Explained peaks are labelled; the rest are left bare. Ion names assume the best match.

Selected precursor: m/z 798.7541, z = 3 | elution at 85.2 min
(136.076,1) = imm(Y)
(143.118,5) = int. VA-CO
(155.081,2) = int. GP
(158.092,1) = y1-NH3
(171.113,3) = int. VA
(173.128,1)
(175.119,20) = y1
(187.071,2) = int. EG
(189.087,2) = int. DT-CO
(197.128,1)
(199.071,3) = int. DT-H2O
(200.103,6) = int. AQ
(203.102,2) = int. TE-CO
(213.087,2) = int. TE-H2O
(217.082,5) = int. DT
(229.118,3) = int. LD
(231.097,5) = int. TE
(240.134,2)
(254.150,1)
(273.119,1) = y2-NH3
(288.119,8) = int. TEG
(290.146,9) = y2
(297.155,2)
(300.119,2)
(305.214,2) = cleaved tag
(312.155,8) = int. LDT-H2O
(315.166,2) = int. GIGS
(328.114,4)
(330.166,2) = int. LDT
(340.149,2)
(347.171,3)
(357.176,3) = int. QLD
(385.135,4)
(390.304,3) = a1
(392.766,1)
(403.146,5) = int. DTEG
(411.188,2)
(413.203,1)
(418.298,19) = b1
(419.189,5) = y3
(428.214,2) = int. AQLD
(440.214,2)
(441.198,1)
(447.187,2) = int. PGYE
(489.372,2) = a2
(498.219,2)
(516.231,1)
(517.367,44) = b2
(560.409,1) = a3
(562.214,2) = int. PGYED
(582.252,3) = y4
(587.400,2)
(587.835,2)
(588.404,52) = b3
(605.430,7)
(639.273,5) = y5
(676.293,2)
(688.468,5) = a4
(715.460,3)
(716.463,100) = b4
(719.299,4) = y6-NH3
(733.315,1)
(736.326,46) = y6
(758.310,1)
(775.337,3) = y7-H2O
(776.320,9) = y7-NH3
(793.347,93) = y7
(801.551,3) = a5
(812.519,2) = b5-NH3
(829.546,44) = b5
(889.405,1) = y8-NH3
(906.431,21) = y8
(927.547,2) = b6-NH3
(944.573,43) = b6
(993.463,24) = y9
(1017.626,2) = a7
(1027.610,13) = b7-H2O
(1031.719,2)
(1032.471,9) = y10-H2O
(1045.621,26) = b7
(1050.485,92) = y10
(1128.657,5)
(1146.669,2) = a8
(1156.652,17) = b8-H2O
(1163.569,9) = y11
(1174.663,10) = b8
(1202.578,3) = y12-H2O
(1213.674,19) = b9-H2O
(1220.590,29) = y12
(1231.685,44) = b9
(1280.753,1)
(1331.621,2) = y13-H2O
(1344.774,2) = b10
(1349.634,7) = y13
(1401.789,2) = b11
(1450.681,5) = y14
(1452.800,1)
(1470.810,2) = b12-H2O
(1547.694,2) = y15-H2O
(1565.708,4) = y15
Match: [+304.2071]-LVAQLDTEGIGSLGPGYEDR, 0.99
Intensity explained: 94%
Backbone bonds with an ion: 19 of 19
Taxon: Rattus norvegicus
Observed mass: 2393.240 Da

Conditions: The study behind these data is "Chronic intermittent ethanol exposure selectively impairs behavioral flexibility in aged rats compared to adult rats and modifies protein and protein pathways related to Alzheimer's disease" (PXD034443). Species of origin: Rattus norvegicus. Recorded for this sample: material: hippocampus; time: young adult (8 weeks old at start); tmt mix: ethanol gavage and water gavage rats; fraction: 22. The peptides result from digestion with trypsin. Measurements were performed with Q Exactive HF as the instrument.